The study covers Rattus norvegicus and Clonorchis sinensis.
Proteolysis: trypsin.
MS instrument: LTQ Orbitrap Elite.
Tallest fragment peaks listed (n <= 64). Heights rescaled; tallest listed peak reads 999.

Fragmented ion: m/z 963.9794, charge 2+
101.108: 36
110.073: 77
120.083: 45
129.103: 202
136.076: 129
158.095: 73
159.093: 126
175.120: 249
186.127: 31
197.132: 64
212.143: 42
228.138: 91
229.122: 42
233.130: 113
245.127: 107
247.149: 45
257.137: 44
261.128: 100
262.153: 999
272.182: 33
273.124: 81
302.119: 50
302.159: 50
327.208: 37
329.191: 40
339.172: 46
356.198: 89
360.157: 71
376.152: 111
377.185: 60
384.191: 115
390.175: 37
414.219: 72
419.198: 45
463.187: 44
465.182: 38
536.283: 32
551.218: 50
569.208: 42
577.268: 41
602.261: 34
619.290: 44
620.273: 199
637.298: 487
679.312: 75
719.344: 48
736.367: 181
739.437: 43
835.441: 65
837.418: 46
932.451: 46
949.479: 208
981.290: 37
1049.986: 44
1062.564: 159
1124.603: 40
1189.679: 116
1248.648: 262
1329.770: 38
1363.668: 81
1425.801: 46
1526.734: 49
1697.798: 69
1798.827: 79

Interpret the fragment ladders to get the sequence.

The neutral mass is 1925.944 Da for the 2+ precursor at m/z 963.9794.

With water plus a proton (19.018) as the starting point, the y ladder from the C-terminus reads:
y1 175.120: +156.102 = R
y2 262.153: +87.033 = S
y3 377.185: +115.032 = D
y5 637.298: +260.113 = tentatively L/I + M(+15.99), or P + Y, order unknown
y6 736.367: +99.069 = V
y7 835.441: +99.074 = V
y8 949.479: +114.038 = N
y9 1062.564: +113.085 = L/I
y10 1248.648: +186.084 = W
y11 1363.668: +115.020 = D
y12 1526.734: +163.066 = Y
y14 1697.798: +171.064 = tentatively G + N, order unknown
Between the last y ion and the whole peptide (MH+): 229.15 = tentatively K + T, order unknown

These singly charged ions give only part of the sequence: (229.15 Da)(171.064 Da)YDWLNVV(260.113 Da)DSR. Read L as L or I.

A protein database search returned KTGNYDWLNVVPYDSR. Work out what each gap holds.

KT weighs 229.143, for the gap of 229.15.
GN weighs 171.064, for the gap of 171.064.
PY weighs 260.116, for the gap of 260.113.
The peptide's calculated mass is 1925.927 Da.

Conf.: 99%
Annotated peaks:
101.108: a1
136.076: Y immonium
158.095: y1-NH3
159.093: W immonium
175.120: y1
212.143: b2-H2O
228.138: int LN
245.127: y2-NH3
262.153: y2
360.157: y3-NH3
376.152: int PYD
377.185: y3
384.191: b4-NH3
414.219: int WLN
463.187: int PYDS
465.182: int YDW
619.290: y5-H2O
620.273: y5-NH3
637.298: y5
679.312: b6
719.344: y6-NH3
736.367: y6
835.441: y7
932.451: y8-NH3
949.479: y8
1062.564: y9
1248.648: y10
1363.668: y11
1526.734: y12
1697.798: y14